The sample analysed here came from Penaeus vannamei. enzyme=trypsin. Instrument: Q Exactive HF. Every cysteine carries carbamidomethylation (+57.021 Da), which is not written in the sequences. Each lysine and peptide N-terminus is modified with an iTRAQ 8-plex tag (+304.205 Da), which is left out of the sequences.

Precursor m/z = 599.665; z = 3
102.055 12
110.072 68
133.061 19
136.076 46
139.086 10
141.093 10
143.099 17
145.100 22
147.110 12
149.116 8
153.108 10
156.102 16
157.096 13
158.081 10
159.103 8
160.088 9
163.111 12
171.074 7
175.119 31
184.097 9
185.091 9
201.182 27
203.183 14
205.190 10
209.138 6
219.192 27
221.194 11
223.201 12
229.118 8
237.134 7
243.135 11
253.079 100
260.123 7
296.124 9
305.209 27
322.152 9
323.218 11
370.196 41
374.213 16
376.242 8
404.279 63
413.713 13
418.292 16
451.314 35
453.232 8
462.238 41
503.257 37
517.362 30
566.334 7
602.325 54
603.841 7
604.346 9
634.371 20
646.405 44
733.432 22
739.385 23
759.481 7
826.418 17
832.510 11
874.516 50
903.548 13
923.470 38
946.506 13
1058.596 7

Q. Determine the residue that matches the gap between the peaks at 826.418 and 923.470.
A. Gap 97.052: proline (P), residue mass 97.053.

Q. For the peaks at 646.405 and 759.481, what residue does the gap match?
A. They sit 113.076 apart, and that matches leucine or isoleucine (L/I) (residue mass 113.084).

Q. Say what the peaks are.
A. 110.07 imm(H), 404.28 b_1, 602.33 y_5, 874.52 b_5, 646.41 b_3, 462.24 y_8++, 370.20 y_6++, 923.47 y_8, 503.26 y_4, 175.12 y_1, 517.36 b_2, 739.39 y_6, 826.42 y_7, 374.21 y_3, 157.10 int. PS-CO, 413.71 y_7++, 102.06 imm(E), 243.14 int. LE, 185.09 int. PS, 322.15 int. PSH, 453.23 y_8-H2O++, 229.12 int. LD, 237.13 int. HV, 1058.60 b_7, 759.48 b_4, 209.14 int. HV-CO

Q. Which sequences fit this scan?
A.
- VLELDPSHVEAQR [99%]